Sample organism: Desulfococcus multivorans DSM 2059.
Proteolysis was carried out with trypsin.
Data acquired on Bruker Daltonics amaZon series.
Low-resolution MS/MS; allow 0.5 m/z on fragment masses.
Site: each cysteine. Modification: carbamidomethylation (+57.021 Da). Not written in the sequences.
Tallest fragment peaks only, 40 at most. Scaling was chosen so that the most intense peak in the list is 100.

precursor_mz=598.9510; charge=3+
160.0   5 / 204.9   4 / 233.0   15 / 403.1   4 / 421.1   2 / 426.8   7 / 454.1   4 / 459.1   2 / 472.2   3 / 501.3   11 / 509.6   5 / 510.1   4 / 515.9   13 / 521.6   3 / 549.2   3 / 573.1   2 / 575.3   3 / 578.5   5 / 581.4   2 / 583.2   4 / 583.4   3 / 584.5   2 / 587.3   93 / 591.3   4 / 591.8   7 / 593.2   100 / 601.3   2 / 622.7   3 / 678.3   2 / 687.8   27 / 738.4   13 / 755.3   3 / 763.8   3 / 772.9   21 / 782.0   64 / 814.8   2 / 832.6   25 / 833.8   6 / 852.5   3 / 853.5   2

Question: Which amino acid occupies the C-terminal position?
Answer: Lysine, K.

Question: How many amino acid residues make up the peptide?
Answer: Residues: 15.

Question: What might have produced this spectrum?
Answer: MTSTPQHCPGFEQFK, probability 99%

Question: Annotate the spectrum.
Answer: {"y6": 755.3, "y7": 852.5, "y9++": 575.3, "y13++": 782.0, "y14++": 832.6, "b2": 233.0, "b4": 421.1, "b8++": 472.2, "b11++": 622.7, "y13-H2O++": 772.9, "b4-H2O": 403.1, "y11++ or b12++": 687.8, "y12++ or y6-NH3": 738.4, "p-H2O+++": 593.2}

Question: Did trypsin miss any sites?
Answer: There are none.

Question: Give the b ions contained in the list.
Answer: b2, b4, b8 and b11.